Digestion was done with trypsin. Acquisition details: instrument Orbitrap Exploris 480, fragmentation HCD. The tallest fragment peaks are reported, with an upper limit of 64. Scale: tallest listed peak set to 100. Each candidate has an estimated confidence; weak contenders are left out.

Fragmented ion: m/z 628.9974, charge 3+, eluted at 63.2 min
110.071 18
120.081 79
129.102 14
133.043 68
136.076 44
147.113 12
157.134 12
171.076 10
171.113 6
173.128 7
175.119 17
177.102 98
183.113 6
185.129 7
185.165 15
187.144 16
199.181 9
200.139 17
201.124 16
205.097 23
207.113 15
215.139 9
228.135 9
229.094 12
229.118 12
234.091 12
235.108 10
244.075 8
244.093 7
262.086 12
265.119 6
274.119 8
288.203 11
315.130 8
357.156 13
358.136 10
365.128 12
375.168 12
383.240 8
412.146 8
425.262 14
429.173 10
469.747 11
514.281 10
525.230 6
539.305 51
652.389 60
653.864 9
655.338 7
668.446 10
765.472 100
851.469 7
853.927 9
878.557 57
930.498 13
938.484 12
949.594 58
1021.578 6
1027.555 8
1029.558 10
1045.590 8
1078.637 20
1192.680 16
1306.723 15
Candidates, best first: {"GFC(+57.02)TLNNEAILINHLR": "99%"}
Elemental formula: C82H133N25O24S; Mass error: +1.5 ppm; Intensity explained: 74%; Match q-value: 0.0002; Residues the ladder does not order: G1-F2, T4-L5
Interpreted peaks: 765.472 y_6, 177.102 a_2, 120.081 imm F, 133.043 imm C(cam), 652.389 y_5, 949.594 y_8, 878.557 y_7, 539.305 y_4, 205.097 b_2, 1078.637 y_9, 110.071 imm H, 200.139 internal LN-CO, 175.119 y_1, 1192.680 y_10, 187.144 internal TL-CO, 1306.723 y_11, 425.262 y_3, 357.156 internal C(+57.02)TL-H2O, 375.168 internal C(+57.02)TL, 234.091 internal C(+57.02)T-CO, 262.086 internal C(+57.02)T, 365.128 b_3, 229.094 internal NN, 157.134 internal AI-CO, 288.203 y_2, 429.173 internal NNEA, 358.136 internal NNE, 653.864 y_11 2+, 215.139 internal TL, 228.135 internal LN, 244.075 internal C(+57.02)T-H2O, 315.130 internal NEA, 383.240 y_6 2+, 244.093 internal NE, 185.129 internal AI